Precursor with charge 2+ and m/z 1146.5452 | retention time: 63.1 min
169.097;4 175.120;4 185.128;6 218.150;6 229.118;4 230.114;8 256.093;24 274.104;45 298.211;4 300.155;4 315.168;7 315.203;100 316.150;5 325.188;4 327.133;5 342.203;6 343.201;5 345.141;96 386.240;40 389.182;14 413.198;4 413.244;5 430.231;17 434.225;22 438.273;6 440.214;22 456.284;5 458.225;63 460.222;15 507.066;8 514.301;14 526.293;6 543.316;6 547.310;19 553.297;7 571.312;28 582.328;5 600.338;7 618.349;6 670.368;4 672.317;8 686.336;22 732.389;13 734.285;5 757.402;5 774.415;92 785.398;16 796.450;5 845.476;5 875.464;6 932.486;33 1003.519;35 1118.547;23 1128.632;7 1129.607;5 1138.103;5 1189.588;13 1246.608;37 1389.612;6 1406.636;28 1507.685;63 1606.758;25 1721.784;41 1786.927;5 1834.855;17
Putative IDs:
#1 DSAALLDVTC(+57.02)GADAGTPYQAPAK (almost certain)
Mods: carbamidomethylation on C10
Molecular formula: C97H154N26O36S
Calculated mass: 2291.0740 Da
Precursor error: +0.8 ppm
Share of listed intensity explained: 84%
Bonds covered: 18 of 22
Protein: 6-aminohexanoate-cyclic-dimer hydrolase (nylA, Q1CYM7)
Protein positions: 218-240
Taxon: Myxococcus xanthus
Order taken from the database: D1-A3, P17-Y18, A22-K23
What each peak is: 169.097 [internal-AP], 185.128 [internal-AL], 218.150 [y2], 229.118 [internal-LD], 230.114 [internal-SAA], 256.093 [b3-H2O], 274.104 [b3], 298.211 [internal-ALL], 315.203 [y3], 316.150 [internal-DVT], 327.133 [b4-H2O], 342.203 [internal-LLD], 345.141 [b4], 386.240 [y4], 389.182 [internal-PYQ], 430.231 [a5], 440.214 [b5-H2O], 458.225 [b5], 460.222 [internal-PYQA], 514.301 [y5], 543.316 [a6], 553.297 [b6-H2O], 571.312 [b6], 686.336 [b7], 774.415 [y7], 785.398 [b8], 875.464 [y8], 932.486 [y9], 1003.519 [y10], 1118.547 [y11], 1189.588 [y12], 1246.608 [y13], 1389.612 [y14-NH3], 1406.636 [y14], 1507.685 [y15], 1606.758 [y16], 1721.784 [y17], 1834.855 [y18]

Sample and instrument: The biological material was derived from Myxococcus xanthus DK 1622. The sample: strain: DK1622 derivative. Proteolytic enzyme: trypsin. Recorded on Q Exactive.